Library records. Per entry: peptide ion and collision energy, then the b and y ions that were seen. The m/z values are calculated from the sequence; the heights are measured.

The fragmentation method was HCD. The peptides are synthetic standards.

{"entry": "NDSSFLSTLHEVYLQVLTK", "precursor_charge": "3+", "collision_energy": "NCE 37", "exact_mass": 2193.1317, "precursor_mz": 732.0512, "mz_array": [147.113,230.077,248.160,317.109,361.245,460.313,588.372,615.348,671.890,701.456,722.414,765.930,822.472,864.519,896.006,963.587,1092.630,1229.689,1342.773,1443.821,1530.853], "intensity_array": [35,100,70,16,42,23,18,32,5,16,6,16,12,27,8,24,37,27,5,5,6], "annotation": ["y1+","b2+","y2+","b3+","y3+","y4+","y5+","y10++","y11++","y6+","y12++","y13++","y14++","y7+","y15++","y8+","y9+","y10+","y11+","y12+","y13+"]}

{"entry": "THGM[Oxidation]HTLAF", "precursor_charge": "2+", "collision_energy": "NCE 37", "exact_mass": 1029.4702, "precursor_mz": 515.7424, "mz_array": [166.086,222.089,237.123,239.114,290.618,296.135,341.142,397.684,433.203,443.171,465.219,580.230,588.314,681.277,792.371,794.361,865.398], "intensity_array": [52,16,29,68,56,9,100,12,9,25,1,28,3,14,2,3,2], "annotation": ["y1+","b4++","y2+","b2+","b5++","b3+","b6++","b7++","b8++","b4+","y8++","b5+","y5+","b6+","y7+","b7+","b8+"]}

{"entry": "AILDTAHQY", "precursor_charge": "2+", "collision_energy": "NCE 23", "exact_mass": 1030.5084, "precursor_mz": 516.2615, "mz_array": [182.081,185.128,298.213,310.140,413.239,424.201,447.199,480.743,514.287,518.236,619.283,734.310,847.394,850.442], "intensity_array": [2,40,7,2,2,14,5,3,1,5,14,40,100,1], "annotation": ["y1+","b2+","b3+","y2+","b4+","y7++","y3+","y8++","b5+","y4+","y5+","y6+","y7+","b8+"]}

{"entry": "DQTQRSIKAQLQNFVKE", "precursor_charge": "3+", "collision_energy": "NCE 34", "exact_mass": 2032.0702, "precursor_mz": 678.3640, "mz_array": [148.060,244.093,276.155,375.224,514.778,578.807,629.300,635.349,636.335,699.378,716.332,756.400,764.394,829.416,829.934,877.478,879.468,957.511,1028.548,1076.573,1156.607], "intensity_array": [59,41,100,12,16,17,15,26,13,16,17,43,10,65,20,10,19,17,12,7,8], "annotation": ["y1+","b2+","y2+","y3+","b9++","b10++","b5+","b11++","y5+","b12++","b6+","b13++","y6+","b7+","b14++","y7+","b15++","b8+","b9+","y9+","b10+"]}

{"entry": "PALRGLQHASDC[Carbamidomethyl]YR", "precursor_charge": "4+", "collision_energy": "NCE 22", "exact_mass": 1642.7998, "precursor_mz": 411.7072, "mz_array": [169.097,175.119,291.840,315.519,338.182,344.530,350.640,368.727,382.872,386.158,437.256,454.688,472.775,492.577,498.213,516.256,573.804,613.240,653.820,700.272,736.446,771.309], "intensity_array": [2,3,24,26,5,21,4,7,16,8,44,4,4,26,16,100,4,26,2,50,13,12], "annotation": ["b2+","y1+","b8+++","b9+++","y2+","b10+++","y5++","b7++","b11+++","y6++","b8++","y7++","b9++","y12+++","y3+","y13+++","b11++","y4+","b12++","y5+","b7+","y6+"]}

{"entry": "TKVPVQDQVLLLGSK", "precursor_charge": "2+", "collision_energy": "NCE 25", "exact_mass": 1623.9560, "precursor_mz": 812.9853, "mz_array": [147.113,230.150,234.145,291.166,329.218,404.250,426.271,517.334,525.340,630.419,648.880,653.398,698.414,729.487,762.461,768.425,857.545,972.572,995.552,1100.631,1108.636,1199.699,1221.720,1296.752,1334.804,1395.821], "intensity_array": [1,46,2,7,66,5,1,4,2,3,55,2,30,1,2,2,4,6,1,8,2,3,2,100,3,11], "annotation": ["y1+","b2+","y2+","y3+","b3+","y4+","b4+","y5+","b5+","y6+","y12++","b6+","y13++","y7+","y14++","b7+","y8+","y9+","b9+","y10+","b10+","y11+","b11+","y12+","b12+","y13+"]}

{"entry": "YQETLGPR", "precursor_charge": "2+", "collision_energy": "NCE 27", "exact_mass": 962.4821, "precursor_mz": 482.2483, "mz_array": [175.119,272.172,292.129,329.193,400.717,421.172,442.277,522.219,543.325,672.367,800.426], "intensity_array": [1,4,48,24,6,7,11,2,27,100,12], "annotation": ["y1+","y2+","b2+","y3+","y7++","b3+","y4+","b4+","y5+","y6+","y7+"]}

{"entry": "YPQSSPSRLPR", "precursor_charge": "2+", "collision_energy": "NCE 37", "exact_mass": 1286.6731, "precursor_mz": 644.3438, "mz_array": [175.119,261.123,272.172,363.224,385.256,389.182,406.741,450.257,476.214,514.286,562.812,725.442,812.474,899.506,903.432,1027.564,1113.569,1124.617], "intensity_array": [24,12,14,7,8,8,3,6,3,10,100,10,7,14,7,11,5,2], "annotation": ["y1+","b2+","y2+","y6++","y3+","b3+","y7++","y8++","b4+","y9++","y10++","y6+","y7+","y8+","b8+","y9+","b10+","y10+"]}

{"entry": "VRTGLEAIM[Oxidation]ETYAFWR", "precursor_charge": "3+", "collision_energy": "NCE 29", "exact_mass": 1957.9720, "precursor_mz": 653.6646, "mz_array": [175.119,256.177,328.690,361.198,364.208,371.687,420.751,494.268,508.267,527.330,558.790,560.250,579.304,609.313,616.792,656.373,727.410,742.367,840.494,843.415,972.457,987.529,1116.572,1119.493,1217.620,1232.577], "intensity_array": [10,2,2,14,14,2,9,10,25,6,5,11,43,6,3,33,100,54,62,40,48,11,5,31,4,2], "annotation": ["y1+","b2+","b6++","y2+","b7++","y5++","b8++","b9++","y3+","b5+","b10++","y8++","y4+","b11++","y9++","b6+","b7+","y5+","b8+","y6+","y7+","b9+","b10+","y8+","b11+","y9+"]}

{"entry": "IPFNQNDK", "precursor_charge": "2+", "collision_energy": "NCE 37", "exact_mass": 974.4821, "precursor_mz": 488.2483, "mz_array": [147.113,211.144,262.140,376.183,383.180,431.706,504.241,618.284,765.353,862.405], "intensity_array": [18,8,10,30,1,53,18,72,100,39], "annotation": ["y1+","b2+","y2+","y3+","y6++","y7++","y4+","y5+","y6+","y7+"]}

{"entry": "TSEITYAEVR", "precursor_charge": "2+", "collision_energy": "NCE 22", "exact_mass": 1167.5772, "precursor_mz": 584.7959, "mz_array": [175.119,189.087,274.187,318.130,369.693,403.230,426.235,431.214,474.267,490.756,532.261,534.272,637.330,695.325,738.378,766.362,851.462,895.404,980.505,1067.537], "intensity_array": [4,22,6,46,3,20,1,25,30,8,11,4,47,5,100,1,37,2,26,2], "annotation": ["y1+","b2+","y2+","b3+","y6++","y3+","y7++","b4+","y4+","y8++","b5+","y9++","y5+","b6+","y6+","b7+","y7+","b8+","y8+","y9+"]}

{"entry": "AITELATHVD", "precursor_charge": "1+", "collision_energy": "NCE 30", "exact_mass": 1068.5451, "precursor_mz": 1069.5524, "mz_array": [185.128,370.172,415.219,471.220,528.303,542.257,599.340,655.341,700.388,837.446,885.431,936.515], "intensity_array": [7,100,32,55,23,33,25,15,28,54,15,53], "annotation": ["b2+","y3+","b4+","y4+","b5+","y5+","b6+","y6+","b7+","b8+","y8+","b9+"]}

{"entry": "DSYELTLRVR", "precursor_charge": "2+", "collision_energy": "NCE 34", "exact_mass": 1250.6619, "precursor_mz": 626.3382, "mz_array": [175.119,203.066,274.187,322.714,366.130,379.256,430.288,443.777,495.172,525.309,543.373,568.825,644.420,757.504,886.547,978.489,1077.557], "intensity_array": [30,5,6,2,6,20,2,4,9,11,3,100,7,4,3,4,2], "annotation": ["y1+","b2+","y2+","y5++","b3+","y6++","y3+","y7++","b4+","y8++","y4+","y9++","y5+","y6+","y7+","b8+","b9+"]}

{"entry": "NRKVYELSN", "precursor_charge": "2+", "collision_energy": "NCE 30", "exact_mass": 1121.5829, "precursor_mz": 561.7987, "mz_array": [133.061,220.093,333.177,395.714,452.256,495.772,498.315,504.777,661.378,790.421,903.505,990.537], "intensity_array": [65,100,28,17,64,72,25,25,22,72,68,25], "annotation": ["y1+","y2+","y3+","b6++","b7++","b8++","b4+","y8++","b5+","b6+","b7+","b8+"]}